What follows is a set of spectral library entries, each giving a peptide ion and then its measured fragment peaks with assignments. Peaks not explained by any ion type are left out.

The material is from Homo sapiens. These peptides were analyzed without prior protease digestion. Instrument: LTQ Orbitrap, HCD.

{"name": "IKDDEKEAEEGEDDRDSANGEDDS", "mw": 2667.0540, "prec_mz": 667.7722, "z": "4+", "peak_list": [[203.066,100,"y_2-18"],[221.075,66,"y_2"],[242.185,35,"b_2"],[302.096,17,"internal GED"],[318.092,53,"y_3-18"],[336.102,18,"y_3"],[465.231,18,"b_8^2+"],[472.238,18,"b_4"],[594.273,16,"b_10^2+"],[654.607,27,"b_17^3+"],[678.290,19,"b_18^3+"],[678.619,37,"b_18^3+ iso1"],[716.302,34,"b_19^3+"],[735.308,38,"b_20^3+"],[744.821,20,"b_13^2+"],[778.322,15,"b_21^3+"],[981.405,17,"b_17^2+"],[1007.920,20,"b_18-18^2+"],[1016.928,55,"b_18^2+"],[1058.496,17,"b_9"],[1073.950,34,"b_19^2+"],[1102.463,51,"b_20^2+"]]}
Reliability: high, 99%

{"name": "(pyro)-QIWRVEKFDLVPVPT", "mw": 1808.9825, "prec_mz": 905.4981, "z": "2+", "peak_list": [[120.080,6,"imm F"],[159.091,2,"imm W"],[197.128,6,"a_2"],[199.107,2,"y_2-18"],[217.117,100,"y_2"],[376.185,2,"internal FDL"],[413.237,7,"y_4"],[567.303,3,"b_4"],[593.303,8,"b_9^2+"],[638.377,2,"a_5"],[666.371,3,"b_5"],[690.375,2,"b_11-18^2+"],[747.905,15,"b_12^2+"],[795.410,16,"b_6"],[797.441,4,"b_13^2+"],[923.507,6,"b_7"],[1070.574,2,"b_8"],[1185.598,18,"b_9"],[1298.686,15,"b_10"],[1369.757,30,"a_11"],[1397.750,38,"b_11"],[1565.878,18,"a_13"],[1593.866,13,"b_13"]]}
Reliability: high, 99%